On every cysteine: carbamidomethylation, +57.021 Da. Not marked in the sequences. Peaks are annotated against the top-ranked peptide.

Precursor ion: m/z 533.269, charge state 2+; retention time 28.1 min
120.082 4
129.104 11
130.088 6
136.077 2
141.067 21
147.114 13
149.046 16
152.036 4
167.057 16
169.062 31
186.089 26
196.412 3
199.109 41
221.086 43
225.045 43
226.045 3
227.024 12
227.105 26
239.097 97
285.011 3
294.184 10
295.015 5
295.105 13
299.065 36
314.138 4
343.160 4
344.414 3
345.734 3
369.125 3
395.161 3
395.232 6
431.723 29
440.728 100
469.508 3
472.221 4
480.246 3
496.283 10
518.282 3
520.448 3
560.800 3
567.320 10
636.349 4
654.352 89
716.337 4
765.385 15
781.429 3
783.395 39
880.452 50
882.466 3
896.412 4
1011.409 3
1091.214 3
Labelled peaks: 147.11 is y1 | 294.18 is y2 | 395.23 is y3 | 496.28 is y4 | 567.32 is y5 | 654.35 is y6 | 783.40 is y7 | 880.45 is y8 | 440.73 is y8^2 | 186.09 is b2 | 129.10 is y1-H2O | 130.09 is y1-NH3 | 765.39 is y7-H2O | 431.72 is y8-H2O^2 | 169.06 is b2-NH3 | 395.16 is b4-NH3 | 199.11 is PE-CO internal | 227.11 is PE internal | 314.14 is PES internal | 120.08 is Imm-F
ID: ANPESATTFK (prob. 0.99)
Molecular formula: C46H72N12O17
Matched intensity: 58%
Backbone bonds with an ion: 8 of 9
Source protein: Monoglyceride lipase (MGLL, Q99685)
Residues: 151-160
Organism: Homo sapiens
Precursor neutral mass: 1064.523 Da
Residues the ladder does not order: A1-N2

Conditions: Source organism: Homo sapiens. Fragmentation by HCD.